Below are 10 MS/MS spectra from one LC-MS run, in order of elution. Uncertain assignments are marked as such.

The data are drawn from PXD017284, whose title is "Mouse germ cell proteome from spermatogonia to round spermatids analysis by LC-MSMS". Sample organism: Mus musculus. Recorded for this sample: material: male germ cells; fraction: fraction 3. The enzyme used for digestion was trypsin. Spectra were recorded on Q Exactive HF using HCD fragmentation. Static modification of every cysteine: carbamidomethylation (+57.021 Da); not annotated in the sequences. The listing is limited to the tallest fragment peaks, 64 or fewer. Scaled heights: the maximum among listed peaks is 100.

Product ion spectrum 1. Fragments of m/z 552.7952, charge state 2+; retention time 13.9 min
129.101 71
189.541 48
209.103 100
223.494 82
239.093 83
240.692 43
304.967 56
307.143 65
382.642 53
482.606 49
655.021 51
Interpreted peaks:
m/z 307.14: y2
m/z 129.10: y1-H2O
Candidate: KVVVWGECK, tentative

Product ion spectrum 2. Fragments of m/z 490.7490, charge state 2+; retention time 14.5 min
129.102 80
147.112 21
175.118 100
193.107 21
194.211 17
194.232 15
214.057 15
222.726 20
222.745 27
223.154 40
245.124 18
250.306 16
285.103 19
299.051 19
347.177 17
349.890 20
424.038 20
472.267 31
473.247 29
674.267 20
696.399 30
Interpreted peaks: no ion series assigned
Candidate: unknown

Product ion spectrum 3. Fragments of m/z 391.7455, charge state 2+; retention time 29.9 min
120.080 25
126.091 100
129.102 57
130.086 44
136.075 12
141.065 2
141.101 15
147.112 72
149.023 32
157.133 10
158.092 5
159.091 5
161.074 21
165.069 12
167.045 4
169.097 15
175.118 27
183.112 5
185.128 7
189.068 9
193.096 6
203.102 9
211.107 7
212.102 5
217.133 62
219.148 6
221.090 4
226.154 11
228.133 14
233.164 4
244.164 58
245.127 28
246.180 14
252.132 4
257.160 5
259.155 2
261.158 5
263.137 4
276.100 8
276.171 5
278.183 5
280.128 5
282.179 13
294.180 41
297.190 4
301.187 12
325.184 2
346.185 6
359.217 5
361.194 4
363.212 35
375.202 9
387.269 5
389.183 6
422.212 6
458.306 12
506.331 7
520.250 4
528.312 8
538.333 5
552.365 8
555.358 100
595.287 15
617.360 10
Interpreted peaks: no ion series assigned
Candidate: not identified

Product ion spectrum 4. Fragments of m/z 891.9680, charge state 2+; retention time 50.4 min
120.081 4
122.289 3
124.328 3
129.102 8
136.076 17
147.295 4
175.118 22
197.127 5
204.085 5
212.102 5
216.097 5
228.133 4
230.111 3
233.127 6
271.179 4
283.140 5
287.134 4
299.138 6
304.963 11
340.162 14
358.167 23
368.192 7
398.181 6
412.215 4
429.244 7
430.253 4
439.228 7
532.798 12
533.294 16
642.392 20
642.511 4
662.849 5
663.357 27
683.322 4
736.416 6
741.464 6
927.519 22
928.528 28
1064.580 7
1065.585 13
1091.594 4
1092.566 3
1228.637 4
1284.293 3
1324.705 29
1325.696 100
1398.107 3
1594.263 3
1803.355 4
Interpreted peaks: no ion series assigned
Candidate: no reliable match

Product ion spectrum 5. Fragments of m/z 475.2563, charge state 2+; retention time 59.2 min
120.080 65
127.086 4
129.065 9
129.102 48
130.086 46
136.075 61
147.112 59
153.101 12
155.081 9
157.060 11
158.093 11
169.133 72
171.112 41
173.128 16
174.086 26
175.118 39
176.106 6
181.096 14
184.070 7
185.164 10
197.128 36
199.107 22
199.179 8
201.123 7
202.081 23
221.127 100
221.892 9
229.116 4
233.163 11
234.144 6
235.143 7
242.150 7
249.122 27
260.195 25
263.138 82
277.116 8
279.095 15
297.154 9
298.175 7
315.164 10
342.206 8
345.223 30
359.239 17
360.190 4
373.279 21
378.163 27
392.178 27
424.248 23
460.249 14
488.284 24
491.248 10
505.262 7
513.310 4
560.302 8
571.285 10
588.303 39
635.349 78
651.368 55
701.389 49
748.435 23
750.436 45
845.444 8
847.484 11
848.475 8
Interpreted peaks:
m/z 175.12: y1
m/z 359.24: y3
m/z 488.28: y4
m/z 635.35: y5
m/z 748.44: y6
m/z 202.08: b2
m/z 315.16: b3
m/z 158.09: y1-NH3
m/z 184.07: b2-H2O
m/z 297.15: b3-H2O
m/z 174.09: a2
m/z 120.08: immonium F
Candidate: NSIFELAR, leaning
Apparently also in the isolation window: TPVYDLLK (2+, m/z 474.77): y1 147.11, b2 199.11, y2 260.20, b3 298.18, y3 373.28, y5 651.37, y6 750.44, y7 847.48

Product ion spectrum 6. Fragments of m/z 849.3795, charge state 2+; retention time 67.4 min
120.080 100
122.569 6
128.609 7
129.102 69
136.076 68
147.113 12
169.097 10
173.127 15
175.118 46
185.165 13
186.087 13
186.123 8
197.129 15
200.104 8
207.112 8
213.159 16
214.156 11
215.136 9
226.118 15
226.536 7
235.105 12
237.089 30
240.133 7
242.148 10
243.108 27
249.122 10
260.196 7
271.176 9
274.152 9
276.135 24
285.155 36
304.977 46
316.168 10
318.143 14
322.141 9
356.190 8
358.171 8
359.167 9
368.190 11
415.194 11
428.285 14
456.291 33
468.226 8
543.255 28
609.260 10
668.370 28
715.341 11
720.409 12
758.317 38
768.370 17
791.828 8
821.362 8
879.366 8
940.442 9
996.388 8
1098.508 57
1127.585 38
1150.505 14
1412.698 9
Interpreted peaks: no ion series assigned
Candidate: none found

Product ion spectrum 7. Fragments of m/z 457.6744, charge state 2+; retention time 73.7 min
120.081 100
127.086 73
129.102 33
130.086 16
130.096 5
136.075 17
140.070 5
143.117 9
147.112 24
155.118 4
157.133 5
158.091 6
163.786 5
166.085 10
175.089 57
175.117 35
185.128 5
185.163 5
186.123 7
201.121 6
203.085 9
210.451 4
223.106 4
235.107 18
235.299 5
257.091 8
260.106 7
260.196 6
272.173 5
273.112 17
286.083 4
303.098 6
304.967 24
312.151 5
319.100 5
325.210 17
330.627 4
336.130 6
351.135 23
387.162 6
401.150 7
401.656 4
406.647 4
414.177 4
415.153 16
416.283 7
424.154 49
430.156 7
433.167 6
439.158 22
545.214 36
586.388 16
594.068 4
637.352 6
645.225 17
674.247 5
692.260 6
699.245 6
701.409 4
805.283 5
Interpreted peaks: no ion series assigned
Candidate: unassigned

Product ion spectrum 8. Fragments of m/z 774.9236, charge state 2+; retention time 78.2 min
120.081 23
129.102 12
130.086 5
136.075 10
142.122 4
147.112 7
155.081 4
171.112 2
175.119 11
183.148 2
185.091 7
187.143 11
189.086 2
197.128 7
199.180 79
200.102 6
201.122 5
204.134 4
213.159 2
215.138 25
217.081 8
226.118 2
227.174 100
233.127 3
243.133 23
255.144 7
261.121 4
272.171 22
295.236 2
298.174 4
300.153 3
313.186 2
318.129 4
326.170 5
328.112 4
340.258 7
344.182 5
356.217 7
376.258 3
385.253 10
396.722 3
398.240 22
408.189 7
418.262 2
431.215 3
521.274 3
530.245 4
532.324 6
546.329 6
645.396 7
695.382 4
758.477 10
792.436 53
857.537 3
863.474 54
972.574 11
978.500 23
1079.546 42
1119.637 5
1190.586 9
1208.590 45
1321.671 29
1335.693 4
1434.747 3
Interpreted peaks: no ion series assigned
Candidate: no peptide assigned

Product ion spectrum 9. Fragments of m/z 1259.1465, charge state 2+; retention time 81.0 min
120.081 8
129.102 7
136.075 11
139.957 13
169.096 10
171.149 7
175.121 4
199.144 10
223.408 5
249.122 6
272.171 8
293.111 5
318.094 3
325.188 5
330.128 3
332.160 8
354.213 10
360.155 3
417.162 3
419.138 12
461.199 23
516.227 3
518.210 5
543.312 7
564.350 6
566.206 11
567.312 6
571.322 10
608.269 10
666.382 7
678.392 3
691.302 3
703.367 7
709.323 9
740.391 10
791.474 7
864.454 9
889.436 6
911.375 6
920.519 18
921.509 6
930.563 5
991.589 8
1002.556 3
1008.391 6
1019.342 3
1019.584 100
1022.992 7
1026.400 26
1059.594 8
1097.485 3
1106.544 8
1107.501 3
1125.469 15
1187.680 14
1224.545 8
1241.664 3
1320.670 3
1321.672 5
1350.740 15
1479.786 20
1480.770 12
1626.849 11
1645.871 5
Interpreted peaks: no ion series assigned
Candidate: unknown

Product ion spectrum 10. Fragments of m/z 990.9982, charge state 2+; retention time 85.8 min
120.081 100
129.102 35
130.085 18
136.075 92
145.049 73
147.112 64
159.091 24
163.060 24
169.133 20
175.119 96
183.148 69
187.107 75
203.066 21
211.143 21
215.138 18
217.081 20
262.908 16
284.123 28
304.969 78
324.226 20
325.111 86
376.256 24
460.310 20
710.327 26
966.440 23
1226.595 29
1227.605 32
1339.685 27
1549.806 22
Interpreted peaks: no ion series assigned
Candidate: unknown